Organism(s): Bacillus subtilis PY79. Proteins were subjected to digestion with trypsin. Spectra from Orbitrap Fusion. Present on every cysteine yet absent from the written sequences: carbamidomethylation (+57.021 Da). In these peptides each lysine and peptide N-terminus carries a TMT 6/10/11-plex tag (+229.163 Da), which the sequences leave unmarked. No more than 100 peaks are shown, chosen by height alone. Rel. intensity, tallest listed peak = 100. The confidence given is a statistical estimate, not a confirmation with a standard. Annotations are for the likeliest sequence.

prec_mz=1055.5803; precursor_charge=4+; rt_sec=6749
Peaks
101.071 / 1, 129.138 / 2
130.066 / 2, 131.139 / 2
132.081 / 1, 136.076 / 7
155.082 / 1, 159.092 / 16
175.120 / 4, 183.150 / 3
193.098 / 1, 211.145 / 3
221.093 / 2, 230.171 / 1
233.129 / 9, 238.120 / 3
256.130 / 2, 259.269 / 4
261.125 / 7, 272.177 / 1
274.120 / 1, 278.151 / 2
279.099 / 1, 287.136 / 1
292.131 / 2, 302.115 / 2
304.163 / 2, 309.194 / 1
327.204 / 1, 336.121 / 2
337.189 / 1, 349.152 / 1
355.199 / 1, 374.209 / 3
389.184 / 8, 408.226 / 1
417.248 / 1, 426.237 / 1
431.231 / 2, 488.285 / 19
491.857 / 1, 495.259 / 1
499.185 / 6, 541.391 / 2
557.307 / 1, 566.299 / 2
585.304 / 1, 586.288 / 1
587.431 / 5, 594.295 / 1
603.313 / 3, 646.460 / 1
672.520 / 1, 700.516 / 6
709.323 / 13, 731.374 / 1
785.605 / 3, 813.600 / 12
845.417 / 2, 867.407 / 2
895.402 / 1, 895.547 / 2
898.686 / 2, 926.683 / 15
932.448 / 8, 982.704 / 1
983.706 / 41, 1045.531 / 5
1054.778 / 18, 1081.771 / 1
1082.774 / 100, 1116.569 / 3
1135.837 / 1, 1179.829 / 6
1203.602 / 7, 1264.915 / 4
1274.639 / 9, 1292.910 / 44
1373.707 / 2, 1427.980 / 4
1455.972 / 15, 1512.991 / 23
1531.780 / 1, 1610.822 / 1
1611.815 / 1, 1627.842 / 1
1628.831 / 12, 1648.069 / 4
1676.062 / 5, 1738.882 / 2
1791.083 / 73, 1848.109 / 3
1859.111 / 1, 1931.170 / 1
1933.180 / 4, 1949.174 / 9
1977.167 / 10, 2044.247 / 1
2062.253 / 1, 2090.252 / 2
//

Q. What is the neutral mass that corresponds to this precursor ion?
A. 4218.292 Da, obtained as 4 × (m/z − 1.00728).

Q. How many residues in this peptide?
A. 34 residues.

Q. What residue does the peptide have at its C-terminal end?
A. Arginine, i.e. R.

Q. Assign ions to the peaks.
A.
1082.774 → b6+
1791.083 → b12+
1292.910 → b8+
983.706 → b5+
1512.991 → b10+
488.285 → y4+
1054.778 → a6+
159.092 → immonium W
926.683 → b4+
1455.972 → b9+
709.323 → int. PLYGYD
813.600 → b3+
1628.831 → y16+
1977.167 → b13+
233.129 → int. PY-CO
1949.174 → a13+
1274.639 → y12+
389.184 → int. PYQ
932.448 → y8+
261.125 → int. PY
136.076 → immonium Y
1203.602 → y11+
700.516 → b2+
1179.829 → b7+
499.185 → int. YGYD
587.431 → b1+
1676.062 → b11+
1045.531 → y9+
1427.980 → a9+
1648.069 → a11+
1264.915 → a8+
175.120 → y1+
211.145 → int. PL
1116.569 → y10+
183.150 → int. PL-CO
603.313 → y5+
238.120 → int. PGT-H2O
374.209 → int. PLY
785.605 → a3+
129.138 → reporter
2090.252 → b14+
431.231 → int. PLYG
845.417 → y7+
256.130 → int. PGT
1373.707 → y13+
1738.882 → y17-H2O+
898.686 → a4+
221.093 → int. YG
302.115 → int. DW
304.163 → y2+
336.121 → int. GYD
131.139 → reporter
292.131 → int. YQ
230.171 → cleaved tag
417.248 → y3+
1531.780 → y15+
193.098 → int. YG-CO
355.199 → int. PGTV
274.120 → int. DW-CO
594.295 → int. PLYGY
287.136 → y2-NH3+
2062.253 → a14+
279.099 → int. YD
101.071 → immonium Q
672.520 → a2+
155.082 → int. PG
1611.815 → y16-NH3+
731.374 → y6+
426.237 → int. PGTVA
585.304 → y5-H2O+
1610.822 → y16-H2O+
586.288 → y5-NH3+

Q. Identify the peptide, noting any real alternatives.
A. KIIIGVPLYGYDWIIPYQPGTVASAISNQN(+0.98)AIER
How sure: firm, 99%